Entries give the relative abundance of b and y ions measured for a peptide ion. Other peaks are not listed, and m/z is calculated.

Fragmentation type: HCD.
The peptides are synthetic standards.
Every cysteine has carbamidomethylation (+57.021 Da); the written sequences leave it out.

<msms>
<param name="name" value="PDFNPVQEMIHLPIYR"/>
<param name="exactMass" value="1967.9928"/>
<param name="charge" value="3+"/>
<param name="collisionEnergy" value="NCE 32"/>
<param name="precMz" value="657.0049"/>
<masses>175.1190 213.0870 338.1823 360.1554 399.7347 451.2664 456.2767 474.1983 521.7969 548.3191 571.2511 650.3475 654.8057 661.4032 670.3195 699.8818 711.3477 748.4081 798.4621 805.4296 878.9638 911.5461 927.4207 936.4773 1042.5867 1058.4612 1171.6293 1299.6877 1495.8090</masses>
<heights>0.22 0.79 0.05 0.28 0.12 0.03 0.03 0.33 0.04 1.00 0.05 0.14 0.13 0.38 0.08 0.14 0.03 0.94 0.48 0.18 0.17 0.17 0.07 0.15 0.12 0.05 0.15 0.13 0.04</heights>
<ann>"y1+" "b2+" "y2+" "b3+" "y6++" "y3+" "y7++" "b4+" "y8++" "y4+" "b5+" "y10++" "b11++" "y5+" "b6+" "y11++" "b12++" "y12++" "y6+" "y13++" "y14++" "y7+" "b8+" "y15++" "y8+" "b9+" "y9+" "y10+" "y12+"</ann>
</msms>

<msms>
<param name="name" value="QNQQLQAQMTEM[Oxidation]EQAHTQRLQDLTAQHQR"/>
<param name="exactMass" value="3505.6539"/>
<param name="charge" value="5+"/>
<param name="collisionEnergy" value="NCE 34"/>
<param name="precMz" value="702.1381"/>
<masses>175.1190 243.1088 285.1595 303.1775 320.1697 370.6935 371.1674 427.2356 440.2365 499.2259 568.2950 612.3100 639.3322 644.3367 683.3709 687.3508 736.3627 740.3686 740.3798 747.4002 779.3768 797.9241 811.4057 813.0594 853.4639 856.7396 866.4535 901.9720 966.0013 968.4908 1030.5227 1104.0404 1219.0854</masses>
<heights>0.36 0.27 0.06 0.11 0.06 0.28 0.38 0.07 0.22 1.00 0.10 0.36 0.28 0.08 0.26 0.15 0.26 0.43 0.43 0.31 0.16 0.60 0.21 0.39 0.45 0.31 0.71 0.65 0.33 0.18 0.26 0.17 0.12</heights>
<ann>"y1+" "b2+" "y7+++" "y2+" "y5++" "y6++" "b3+" "y7++" "y3+" "b4+" "y4+" "b5+" "y5+" "y16+++" "y11++" "y17+++" "y18+++" "b6+" "y6+" "y12++" "y19+++" "y13++" "b7+" "y20+++" "y7+" "y21+++" "y14++" "y15++" "y16++" "y8+" "y17++" "y18++" "y20++"</ann>
</msms>

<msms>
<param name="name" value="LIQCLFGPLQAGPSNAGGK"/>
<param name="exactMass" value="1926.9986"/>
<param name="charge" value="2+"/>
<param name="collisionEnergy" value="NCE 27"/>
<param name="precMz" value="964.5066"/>
<masses>332.1928 355.2340 515.2646 687.3420 758.3792 832.4386 851.4225 886.4377 1096.5746 1153.5961 1300.6644 1573.7792</masses>
<heights>0.07 0.09 0.16 0.33 0.34 0.10 0.11 0.12 0.49 1.00 0.84 0.15</heights>
<ann>"y4+" "b3+" "b4+" "y8+" "y9+" "b7+" "y17++" "y10+" "y12+" "y13+" "y14+" "y16+"</ann>
</msms>

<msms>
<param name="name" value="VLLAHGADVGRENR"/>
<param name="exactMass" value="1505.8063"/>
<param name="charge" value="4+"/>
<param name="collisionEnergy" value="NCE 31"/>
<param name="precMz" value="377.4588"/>
<masses>175.1190 213.1598 289.1619 365.7014 370.8515 394.5305 418.2045 423.2148 432.2252 458.7334 469.9199 487.2441 555.7736 591.2921 647.8342 730.3954 973.4810</masses>
<heights>0.08 0.04 0.12 0.71 0.73 0.20 0.02 0.02 0.11 0.05 0.04 1.00 0.39 0.48 0.07 0.04 0.01</heights>
<ann>"y1+" "b2+" "y2+" "y6++" "y10+++" "y11+++" "y3+" "y7++" "y12+++" "y8++" "y13+++" "y9++" "y10++" "y11++" "y12++" "y6+" "y9+"</ann>
</msms>

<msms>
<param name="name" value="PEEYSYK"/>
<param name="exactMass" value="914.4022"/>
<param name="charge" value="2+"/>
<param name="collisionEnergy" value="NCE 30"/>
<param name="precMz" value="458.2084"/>
<masses>147.1128 227.1026 310.1761 356.1452 397.2082 519.2086 560.2715 606.2406 689.3141 769.3039 818.3567</masses>
<heights>0.44 0.49 0.29 0.34 0.26 0.09 0.26 0.11 0.65 0.02 1.00</heights>
<ann>"y1+" "b2+" "y2+" "b3+" "y3+" "b4+" "y4+" "b5+" "y5+" "b6+" "y6+"</ann>
</msms>

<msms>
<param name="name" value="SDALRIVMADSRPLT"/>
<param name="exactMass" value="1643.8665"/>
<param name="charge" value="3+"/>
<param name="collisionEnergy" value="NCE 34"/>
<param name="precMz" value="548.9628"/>
<masses>120.0655 203.0663 272.1479 274.1034 328.6899 330.2024 378.2242 486.3035 543.2885 573.3355 629.8505 656.3726 658.3430 686.3925 688.3624 721.9110 755.4410 759.3995 763.4114 779.4245 886.4815 890.4400 989.5084 1072.5455</masses>
<heights>0.22 0.35 0.09 0.10 0.07 0.11 0.03 0.04 0.48 1.00 0.13 0.46 0.07 0.24 0.60 0.67 0.54 0.64 0.06 0.20 0.18 0.46 0.05 0.03</heights>
<ann>"y1+" "b2+" "b5++" "b3+" "b6++" "y3+" "b7++" "y4+" "b5+" "y5+" "y11++" "b6+" "b12++" "y12++" "y6+" "y13++" "b7+" "y7+" "b14++" "y14++" "b8+" "y8+" "y9+" "b10+"</ann>
</msms>

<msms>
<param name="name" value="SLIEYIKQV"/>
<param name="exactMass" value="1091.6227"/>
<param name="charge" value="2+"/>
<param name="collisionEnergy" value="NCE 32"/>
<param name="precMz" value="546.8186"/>
<masses>118.0863 201.1234 246.1448 314.2074 374.2398 443.2500 487.3239 606.3134 650.3872 719.3974 779.4298 892.5139 975.5510</masses>
<heights>0.08 1.00 0.14 0.18 0.61 0.08 0.19 0.09 0.42 0.06 0.46 0.27 0.05</heights>
<ann>"y1+" "b2+" "y2+" "b3+" "y3+" "b4+" "y4+" "b5+" "y5+" "b6+" "y6+" "y7+" "b8+"</ann>
</msms>

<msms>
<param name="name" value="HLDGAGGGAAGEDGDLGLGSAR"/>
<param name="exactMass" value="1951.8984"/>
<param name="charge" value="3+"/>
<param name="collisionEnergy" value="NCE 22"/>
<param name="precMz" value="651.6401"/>
<masses>175.1190 246.1561 333.1537 333.1881 337.2032 368.6723 390.2096 404.1908 432.7016 480.7409 494.2358 497.2229 503.2936 545.2622 551.2573 554.7363 560.3151 573.7729 608.2787 609.2914 640.7606 665.3002 673.3992 697.3026 725.8133 736.3373 788.4261 807.3744 845.4476 864.3959 960.4745 993.4385 1089.5171 1146.5386 1280.5138</masses>
<heights>0.19 0.08 0.04 0.15 0.06 0.35 0.66 0.34 0.22 0.07 0.13 0.12 0.21 0.07 0.07 0.08 1.00 0.25 0.11 0.30 0.33 0.27 0.24 0.19 0.25 0.58 0.14 0.61 0.33 0.22 0.37 0.11 0.08 0.23 0.20</heights>
<ann>"y1+" "y2+" "b8++" "y3+" "y7++" "b9++" "y4+" "b10++" "b11++" "y10++" "b5+" "b12++" "y5+" "y11++" "b6+" "b13++" "y6+" "y12++" "b7+" "y13++" "b15++" "b8+" "y7+" "b16++" "b17++" "b9+" "y8+" "b10+" "y9+" "b11+" "y10+" "b12+" "y11+" "y12+" "b15+"</ann>
</msms>

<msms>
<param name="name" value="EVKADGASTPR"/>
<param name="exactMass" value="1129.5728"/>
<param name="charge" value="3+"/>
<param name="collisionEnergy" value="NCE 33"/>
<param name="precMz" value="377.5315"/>
<masses>136.5895 175.1190 187.1133 272.1717 373.2194 451.7382 460.2514 531.2885 588.3100 600.2988 703.3369 774.3741</masses>
<heights>0.06 0.45 0.03 1.00 0.24 0.03 0.98 0.05 0.05 0.05 0.03 0.03</heights>
<ann>"y2++" "y1+" "y3++" "y2+" "y3+" "y9++" "y4+" "y5+" "y6+" "b6+" "y7+" "y8+"</ann>
</msms>